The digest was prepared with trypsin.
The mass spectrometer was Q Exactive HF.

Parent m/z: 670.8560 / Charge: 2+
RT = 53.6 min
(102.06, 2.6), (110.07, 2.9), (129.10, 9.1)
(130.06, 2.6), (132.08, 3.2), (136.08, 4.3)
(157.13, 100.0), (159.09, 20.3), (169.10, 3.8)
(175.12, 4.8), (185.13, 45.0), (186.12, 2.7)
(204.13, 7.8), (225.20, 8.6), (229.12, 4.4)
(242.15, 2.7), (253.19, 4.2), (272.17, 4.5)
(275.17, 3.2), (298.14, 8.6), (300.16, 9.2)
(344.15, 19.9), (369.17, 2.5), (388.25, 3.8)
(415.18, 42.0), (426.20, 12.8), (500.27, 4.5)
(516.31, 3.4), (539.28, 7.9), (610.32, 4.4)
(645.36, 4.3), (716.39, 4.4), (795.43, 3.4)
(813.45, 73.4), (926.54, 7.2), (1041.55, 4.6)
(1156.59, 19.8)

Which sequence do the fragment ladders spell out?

The precursor, m/z 670.8560 with charge state 2+, has neutral mass 1339.697 Da.

y series | from C-terminus | start H2O + H+ (19.018):
y2 204.13: +185.11 = a mass that would fit G + K
y3 275.17: +71.04 = A
y4 388.25: +113.08 = L/I
y5 516.31: +128.06 = Q
y6 645.36: +129.05 = E
y7 716.39: +71.03 = A
y8 813.45: +97.06 = P
y10 1041.55: +228.10 = a mass that would fit D + L/I, or E + V, or M + P, or N + N
y11 1156.59: +115.04 = D
Remainder from the last y ion to MH+: 184.11 = a mass that would fit A + L/I

b ladder as read from the N-terminus, with a proton (1.007) as the base:
b2 185.13: +184.12 = a mass that would fit A + L/I
b3 300.16: +115.03 = D
b4 415.18: +115.02 = D

Between the cleavages of b 415.18 and y 813.45, by the precursor mass: 113.08 = L/I

These singly charged ions give only part of the sequence: [184.12]DDLPAEQLA[185.11]. Any L could be I.

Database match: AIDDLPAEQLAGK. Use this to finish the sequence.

184.12 Da is AI, whose residues add up to 184.121.
185.11 Da is GK, whose residues add up to 185.116.
Peptide mass: 1339.698 Da (calculated).

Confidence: 99%
Explained peaks: imm E (102.06) | y1-H2O (129.10) | a2 (157.13) | PA internal (169.10) | b2 (185.13) | y2-H2O (186.12) | y2 (204.13) | ID internal (229.12) | QL internal (242.15) | y3 (275.17) | PAE internal (298.14) | b3 (300.16) | IDD internal (344.15) | y4 (388.25) | b4 (415.18) | PAEQ internal (426.20) | y5 (516.31) | PAEQL internal (539.28) | PAEQLA internal (610.32) | y6 (645.36) | y7 (716.39) | y8-H2O (795.43) | y8 (813.45) | y10 (1041.55) | y11 (1156.59)